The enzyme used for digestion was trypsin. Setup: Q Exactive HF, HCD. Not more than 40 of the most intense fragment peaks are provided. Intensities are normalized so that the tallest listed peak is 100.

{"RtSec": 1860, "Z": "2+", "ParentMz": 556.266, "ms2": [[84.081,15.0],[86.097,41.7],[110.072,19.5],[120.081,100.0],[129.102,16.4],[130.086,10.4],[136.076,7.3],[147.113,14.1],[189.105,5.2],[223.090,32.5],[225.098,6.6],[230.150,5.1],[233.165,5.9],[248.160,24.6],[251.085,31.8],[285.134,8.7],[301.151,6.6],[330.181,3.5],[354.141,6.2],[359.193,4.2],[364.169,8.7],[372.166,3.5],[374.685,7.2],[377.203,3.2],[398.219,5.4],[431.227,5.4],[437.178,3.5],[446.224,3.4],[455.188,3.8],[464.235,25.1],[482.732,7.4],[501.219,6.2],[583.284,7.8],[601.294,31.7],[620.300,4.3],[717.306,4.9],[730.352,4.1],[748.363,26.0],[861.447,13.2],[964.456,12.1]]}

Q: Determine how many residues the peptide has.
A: 9 amino acid residues.

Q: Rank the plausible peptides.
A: FCLFHSETK
Estimated probability: 99%

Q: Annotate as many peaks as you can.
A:
y1	147.113
y2	248.160
y3	377.203
y4	464.235
y5	601.294
y5++	301.151
y6	748.363
y6++	374.685
y7	861.447
y7++	431.227
y8	964.456
y8++	482.732
b2	251.085
b3	364.169
y1-H2O	129.102
y1-NH3	130.086
y2-H2O	230.150
y3-H2O	359.193
y4-H2O	446.224
y5-H2O	583.284
y6-H2O	730.352
a2	223.090
internal HS	225.098
internal FH	285.134
internal HSE	354.141
internal FHS	372.166
internal LFH	398.219
internal HSET	455.188
immonium K-NH3	84.081
immonium L/I	86.097
immonium H	110.072
immonium F	120.081

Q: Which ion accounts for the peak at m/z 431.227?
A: Peak m/z 431.227 -> y7++: the last 7 residues (LFHSETK), charge 2+.

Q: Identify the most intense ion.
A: Peak m/z 120.081 -> immonium F: the immonium ion of phenylalanine.